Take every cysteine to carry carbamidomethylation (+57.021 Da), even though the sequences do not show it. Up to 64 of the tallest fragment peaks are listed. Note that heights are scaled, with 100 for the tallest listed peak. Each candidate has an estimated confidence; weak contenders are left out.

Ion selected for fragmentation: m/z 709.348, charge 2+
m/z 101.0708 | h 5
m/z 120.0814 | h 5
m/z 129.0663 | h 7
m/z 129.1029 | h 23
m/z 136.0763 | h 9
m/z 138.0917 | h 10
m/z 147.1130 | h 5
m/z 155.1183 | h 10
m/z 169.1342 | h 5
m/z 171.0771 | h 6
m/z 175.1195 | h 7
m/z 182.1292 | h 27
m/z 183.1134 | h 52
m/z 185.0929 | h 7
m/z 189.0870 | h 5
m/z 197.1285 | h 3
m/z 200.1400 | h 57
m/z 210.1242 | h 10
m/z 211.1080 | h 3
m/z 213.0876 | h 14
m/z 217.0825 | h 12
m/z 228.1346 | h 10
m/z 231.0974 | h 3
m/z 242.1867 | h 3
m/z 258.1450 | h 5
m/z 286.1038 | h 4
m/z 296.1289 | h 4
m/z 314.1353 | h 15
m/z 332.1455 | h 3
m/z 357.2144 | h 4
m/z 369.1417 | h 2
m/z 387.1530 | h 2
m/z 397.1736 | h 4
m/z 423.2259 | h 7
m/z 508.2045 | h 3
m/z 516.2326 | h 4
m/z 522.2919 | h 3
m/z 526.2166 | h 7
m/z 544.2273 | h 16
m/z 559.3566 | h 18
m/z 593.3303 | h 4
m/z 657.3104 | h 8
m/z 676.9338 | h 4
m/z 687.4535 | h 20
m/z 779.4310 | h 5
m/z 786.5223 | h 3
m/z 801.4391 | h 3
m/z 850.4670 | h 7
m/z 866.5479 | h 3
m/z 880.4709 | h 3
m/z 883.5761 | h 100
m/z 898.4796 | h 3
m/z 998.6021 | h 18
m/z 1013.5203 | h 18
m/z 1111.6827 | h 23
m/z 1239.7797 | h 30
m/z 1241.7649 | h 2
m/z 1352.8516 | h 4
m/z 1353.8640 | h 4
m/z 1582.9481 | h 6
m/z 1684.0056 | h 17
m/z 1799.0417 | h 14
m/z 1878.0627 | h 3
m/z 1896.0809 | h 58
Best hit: TDSTYASVAVFEK - 90%
Modified residues: none
Molecular formula: C63H96N14O23
Monoisotopic mass: 1416.6773 Da
Intensity explained: 13%
Backbone bonds with an ion: 7 of 12
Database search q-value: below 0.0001
Protein match: HAMP domain-containing protein (FUT82_05875, A0AAE6M7A9)
Position in protein: 235-247
Neutral mass: 1416.681 Da
Annotated peaks: {"147.1130": "y1 +K", "423.2259": "y3 +FE", "522.2919": "y4 +V", "593.3303": "y5 +A", "779.4310": "y7 +SV", "850.4670": "y8 +A", "217.0825": "b2 +TD", "129.1029": "y1-H2O", "258.1450": "y2-H2O", "286.1038": "b3-H2O", "387.1530": "b4-H2O", "189.0870": "a2", "120.0814": "imm F", "136.0763": "imm Y"}
Another precursor seems to contribute: QVPDTTEIKLDPVKGTLIR, 3+, precursor 708.41. Ions: y1 175.1195, b2 228.1346, y5 559.3566, y6 687.4535, y7 786.5223, y8 883.5761, y9 998.6021, y10 1111.6827, y11 1239.7797, y14 1582.9481, y15 1684.0056, y16 1799.0417, y17 1896.0809

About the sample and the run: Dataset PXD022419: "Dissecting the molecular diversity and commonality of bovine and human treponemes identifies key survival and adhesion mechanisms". Sample details: material: cell pellet. The digesting enzyme was trypsin. Spectra were acquired on Q Exactive.